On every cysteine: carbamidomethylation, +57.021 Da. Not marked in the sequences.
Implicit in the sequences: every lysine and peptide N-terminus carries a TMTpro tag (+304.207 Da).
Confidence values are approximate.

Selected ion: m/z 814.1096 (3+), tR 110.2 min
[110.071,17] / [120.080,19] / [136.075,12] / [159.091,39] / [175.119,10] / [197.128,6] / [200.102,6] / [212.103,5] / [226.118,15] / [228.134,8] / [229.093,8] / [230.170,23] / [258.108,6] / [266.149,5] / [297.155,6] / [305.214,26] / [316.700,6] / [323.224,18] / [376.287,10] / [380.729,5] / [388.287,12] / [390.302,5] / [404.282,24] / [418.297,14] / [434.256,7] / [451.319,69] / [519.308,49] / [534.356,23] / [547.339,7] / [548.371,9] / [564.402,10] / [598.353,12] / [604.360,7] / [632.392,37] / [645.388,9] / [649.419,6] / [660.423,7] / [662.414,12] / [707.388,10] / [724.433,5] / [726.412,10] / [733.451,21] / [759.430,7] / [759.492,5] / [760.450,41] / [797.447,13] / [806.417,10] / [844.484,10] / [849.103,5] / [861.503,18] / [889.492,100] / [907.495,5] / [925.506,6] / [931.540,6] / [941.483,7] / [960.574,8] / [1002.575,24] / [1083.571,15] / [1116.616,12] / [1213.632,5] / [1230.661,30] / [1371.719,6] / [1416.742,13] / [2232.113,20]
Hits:
1. VDLQEINNWVQAQM(ox)K, probability 99%
Mods: oxidation on M14 | Molecular formula: C95[13C]14H176N24[15N]4O32S | Precursor mass error: -0.3 ppm | Bond coverage: 14 of 14 | Precursor neutral mass: 2439.307 Da
Ion assignments: imm. W at 159.09, int. QA at 200.10, int. IN at 228.13, int. NN at 229.09, int. QE at 258.11, intact tag at 305.21, a_1 at 376.29, b_1 at 404.28, y_1 at 451.32, b_2 at 519.31, y_2-CH4SO at 534.36, y_2 at 598.35, b_3 at 632.39, y_3-CH4SO at 662.41, y_3 at 726.41, y_4-CH4SO at 733.45, b_4 at 760.45, y_4 at 797.45, a_5 at 861.50, b_5 at 889.49, y_5 at 925.51, y_6-CH4SO at 960.57, b_6 at 1002.58, b_7 at 1116.62, b_8-NH3 at 1213.63, b_8 at 1230.66, b_9 at 1416.74

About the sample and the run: Sample source (organism): Mus musculus. Sample conditions: material: chondrocytes; extract: total protein (unenriched); fraction: 12. Protease: trypsin. The spectra were recorded on Orbitrap Fusion Lumos.